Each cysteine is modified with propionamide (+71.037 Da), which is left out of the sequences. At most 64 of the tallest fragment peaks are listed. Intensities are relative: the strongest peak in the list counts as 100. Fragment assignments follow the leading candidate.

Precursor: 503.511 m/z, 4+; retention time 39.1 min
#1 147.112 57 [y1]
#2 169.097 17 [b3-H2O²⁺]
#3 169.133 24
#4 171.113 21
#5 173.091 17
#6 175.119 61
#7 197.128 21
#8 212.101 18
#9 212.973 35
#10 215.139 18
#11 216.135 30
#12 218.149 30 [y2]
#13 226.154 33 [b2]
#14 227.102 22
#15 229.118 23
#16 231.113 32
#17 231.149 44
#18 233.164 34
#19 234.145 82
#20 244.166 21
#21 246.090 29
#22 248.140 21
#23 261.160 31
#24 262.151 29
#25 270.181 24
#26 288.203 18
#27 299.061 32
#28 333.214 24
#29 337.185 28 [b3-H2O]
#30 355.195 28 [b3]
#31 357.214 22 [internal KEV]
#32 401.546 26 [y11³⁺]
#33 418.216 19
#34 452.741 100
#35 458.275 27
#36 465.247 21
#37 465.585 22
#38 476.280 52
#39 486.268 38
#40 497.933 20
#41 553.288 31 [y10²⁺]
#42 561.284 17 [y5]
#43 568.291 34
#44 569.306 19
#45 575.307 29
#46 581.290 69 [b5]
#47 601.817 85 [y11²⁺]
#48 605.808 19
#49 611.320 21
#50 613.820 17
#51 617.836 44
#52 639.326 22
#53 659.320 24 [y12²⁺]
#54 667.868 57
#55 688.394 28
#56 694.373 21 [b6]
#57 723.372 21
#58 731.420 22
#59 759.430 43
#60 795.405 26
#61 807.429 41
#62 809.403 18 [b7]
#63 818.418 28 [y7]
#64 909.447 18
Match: KPEPELDPSSIKEVDEAK
Assignment confidence: secure, 99%
Not ruled out: none close
Mods: none
Chemical formula: C87H143N21O33
Matched intensity: 27%
Cleavages seen: 10 of 17
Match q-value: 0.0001
Order taken from the database: K1-P2, P4-E5, S9-I11, K12-E13, V14-E16

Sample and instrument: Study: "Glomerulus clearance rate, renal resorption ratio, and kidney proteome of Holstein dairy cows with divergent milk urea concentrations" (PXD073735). The sample derives from Bos taurus. Experimental condition: strain: German Holstein; material: kidney cortex and medulla; medium: total mixed ration, 15% crude protein. Proteolytic enzyme: trypsin. The peptides were measured on Q Exactive HF.